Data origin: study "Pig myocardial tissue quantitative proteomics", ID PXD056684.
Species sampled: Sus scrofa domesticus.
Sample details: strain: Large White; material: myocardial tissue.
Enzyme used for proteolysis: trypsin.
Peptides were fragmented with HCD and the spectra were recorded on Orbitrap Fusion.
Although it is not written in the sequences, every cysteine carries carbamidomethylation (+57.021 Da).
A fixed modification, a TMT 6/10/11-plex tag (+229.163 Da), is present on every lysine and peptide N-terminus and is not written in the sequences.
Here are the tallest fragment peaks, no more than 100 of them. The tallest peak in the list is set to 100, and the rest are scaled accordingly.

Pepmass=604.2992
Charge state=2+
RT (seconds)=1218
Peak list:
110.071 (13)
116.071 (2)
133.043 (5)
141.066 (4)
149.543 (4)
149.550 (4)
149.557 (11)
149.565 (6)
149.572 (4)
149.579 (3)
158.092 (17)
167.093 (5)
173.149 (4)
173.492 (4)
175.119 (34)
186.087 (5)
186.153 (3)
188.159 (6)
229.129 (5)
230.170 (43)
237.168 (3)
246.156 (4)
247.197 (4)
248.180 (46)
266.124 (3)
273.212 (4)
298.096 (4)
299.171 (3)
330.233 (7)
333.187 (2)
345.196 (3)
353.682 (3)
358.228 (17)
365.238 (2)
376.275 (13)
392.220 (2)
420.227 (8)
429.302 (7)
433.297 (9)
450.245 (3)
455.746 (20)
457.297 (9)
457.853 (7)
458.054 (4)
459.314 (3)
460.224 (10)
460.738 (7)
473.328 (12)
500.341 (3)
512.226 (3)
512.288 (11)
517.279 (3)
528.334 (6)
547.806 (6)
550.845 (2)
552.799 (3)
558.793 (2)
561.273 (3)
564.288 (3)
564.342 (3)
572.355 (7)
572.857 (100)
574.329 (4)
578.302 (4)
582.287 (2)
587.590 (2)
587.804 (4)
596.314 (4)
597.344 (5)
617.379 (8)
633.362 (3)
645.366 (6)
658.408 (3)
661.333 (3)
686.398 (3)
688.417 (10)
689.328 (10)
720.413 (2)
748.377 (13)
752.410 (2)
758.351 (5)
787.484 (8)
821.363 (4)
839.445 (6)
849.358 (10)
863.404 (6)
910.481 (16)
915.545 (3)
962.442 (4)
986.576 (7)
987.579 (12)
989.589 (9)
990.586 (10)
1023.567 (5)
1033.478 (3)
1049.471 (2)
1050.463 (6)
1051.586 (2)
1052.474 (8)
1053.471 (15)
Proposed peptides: {"DDTQCLAR": "99%"}
Formula: C45[13C]4H83N14[15N]O18S
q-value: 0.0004
Residues the ladder does not order: none
Marked peaks: 175.12 -> y1, 246.16 -> y2, 748.38 -> y6, 863.40 -> y7, 345.20 -> b1, 460.22 -> b2, 561.27 -> b3, 689.33 -> b4, 849.36 -> b5, 962.44 -> b6, 1033.48 -> b7, 158.09 -> y1-NH3, 229.13 -> y2-NH3, 661.33 -> a4, 821.36 -> a5, 133.04 -> Imm-C(cam), 230.17 -> whole tag